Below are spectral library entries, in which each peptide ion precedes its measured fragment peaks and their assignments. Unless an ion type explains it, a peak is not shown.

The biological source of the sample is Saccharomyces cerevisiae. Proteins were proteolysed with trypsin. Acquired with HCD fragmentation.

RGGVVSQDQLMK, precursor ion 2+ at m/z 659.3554
mz:104.053 int:346 (immonium M)
mz:129.102 int:959 (y1-H2O)
mz:130.087 int:384 (y1-NH3)
mz:147.114 int:757 (y1)
mz:278.155 int:611 (y2)
mz:400.207 int:259 (b8++)
mz:469.291 int:501 (b5)
mz:684.383 int:234 (b7)
mz:799.415 int:846 (b8)
mz:927.470 int:1000 (b9)
mz:1012.560 int:423 (a10)
mz:1040.562 int:746 (b10)
mz:1143.598 int:234 (y11-H2O)
mz:1171.596 int:304 (b11)
ID confidence: firm, 99%

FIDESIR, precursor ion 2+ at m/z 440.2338
mz:102.056 int:57 (immonium E)
mz:112.088 int:29 (immonium R-NH3)
mz:120.081 int:1000 (immonium F)
mz:158.093 int:32 (y1-NH3)
mz:175.120 int:181 (y1)
mz:233.166 int:381 (a2)
mz:261.164 int:27 (b2)
mz:288.204 int:26 (y2)
mz:314.100 int:40 (int. DES-H2O)
mz:332.113 int:25 (int. DES)
mz:375.236 int:66 (y3)
mz:504.279 int:138 (y4)
mz:619.307 int:394 (y5)
mz:732.395 int:49 (y6)
ID confidence: firm, 99%

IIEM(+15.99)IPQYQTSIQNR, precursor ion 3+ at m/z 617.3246
mz:101.071 int:409 (immonium Q)
mz:136.076 int:1000 (immonium Y)
mz:175.120 int:190 (y1)
mz:199.181 int:478 (a2)
mz:227.177 int:208 (b2)
mz:339.204 int:196 (int. IPQ)
mz:389.184 int:171 (int. PQY)
mz:390.171 int:233 (int. IEM(+15.99))
mz:417.223 int:244 (y3)
mz:503.255 int:431 (b4)
mz:530.310 int:146 (y4)
mz:600.311 int:331 (y5-NH3)
mz:609.312 int:166 (y10-NH3++)
mz:718.386 int:905 (y6)
mz:846.460 int:468 (y7)
mz:991.504 int:130 (y8-H2O)
mz:1009.520 int:313 (y8)
mz:1234.639 int:142 (y10)
ID confidence: firm, 99%